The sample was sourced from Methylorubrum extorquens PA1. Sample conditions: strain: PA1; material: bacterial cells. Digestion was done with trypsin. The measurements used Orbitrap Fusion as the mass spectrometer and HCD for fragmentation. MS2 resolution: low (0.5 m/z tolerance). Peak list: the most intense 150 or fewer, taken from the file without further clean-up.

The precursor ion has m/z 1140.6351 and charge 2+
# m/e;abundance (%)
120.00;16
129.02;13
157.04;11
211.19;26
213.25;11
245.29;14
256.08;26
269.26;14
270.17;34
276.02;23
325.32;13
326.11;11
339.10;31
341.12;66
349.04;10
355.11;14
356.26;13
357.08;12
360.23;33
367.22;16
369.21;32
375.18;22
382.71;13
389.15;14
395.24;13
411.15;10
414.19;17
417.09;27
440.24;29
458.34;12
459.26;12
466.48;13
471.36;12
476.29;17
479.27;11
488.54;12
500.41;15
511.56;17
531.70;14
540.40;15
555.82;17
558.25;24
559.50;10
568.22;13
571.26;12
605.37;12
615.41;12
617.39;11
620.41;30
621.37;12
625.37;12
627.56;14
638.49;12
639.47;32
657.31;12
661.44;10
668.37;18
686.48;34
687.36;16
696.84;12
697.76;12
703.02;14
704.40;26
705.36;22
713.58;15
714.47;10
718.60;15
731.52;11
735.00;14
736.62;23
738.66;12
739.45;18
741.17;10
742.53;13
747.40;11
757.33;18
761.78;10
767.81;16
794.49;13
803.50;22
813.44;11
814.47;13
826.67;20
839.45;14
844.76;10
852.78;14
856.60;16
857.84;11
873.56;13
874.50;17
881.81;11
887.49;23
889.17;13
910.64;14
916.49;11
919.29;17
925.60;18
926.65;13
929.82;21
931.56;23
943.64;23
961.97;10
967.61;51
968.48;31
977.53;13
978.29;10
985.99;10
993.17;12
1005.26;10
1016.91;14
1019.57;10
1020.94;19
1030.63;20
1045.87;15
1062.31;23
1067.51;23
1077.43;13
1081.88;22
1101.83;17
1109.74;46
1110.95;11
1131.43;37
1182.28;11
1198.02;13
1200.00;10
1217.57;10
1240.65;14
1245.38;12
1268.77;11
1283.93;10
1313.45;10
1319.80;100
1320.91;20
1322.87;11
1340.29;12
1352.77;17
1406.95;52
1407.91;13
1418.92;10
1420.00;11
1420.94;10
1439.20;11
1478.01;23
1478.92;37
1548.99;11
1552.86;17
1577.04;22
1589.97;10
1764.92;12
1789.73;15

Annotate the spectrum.
120.00	imm. F
213.25	b2+
270.17	b3+
369.21	b4+
375.18	y3+
476.29	y4+
639.47	y5+
686.48	b7-H2O+
687.36	b7-H2O+ iso1
704.40	b7+
803.50	b8+
839.45	y7+
856.60	b9-H2O+
874.50	b9+
910.64	y8+
943.64	b10-H2O+
967.61	y9+
968.48	y9+ iso1
1109.74	y11+
1131.43	precursor-H2O++
1319.80	y13+
1320.91	y13+ iso1
1352.77	b15-H2O+
1406.95	y14+
1407.91	y14+ iso1
1478.01	y15+
1577.04	y16+
1764.92	y18+

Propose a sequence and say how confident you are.
* VLGVFSTVASPIAAGASIYTVTR [99%]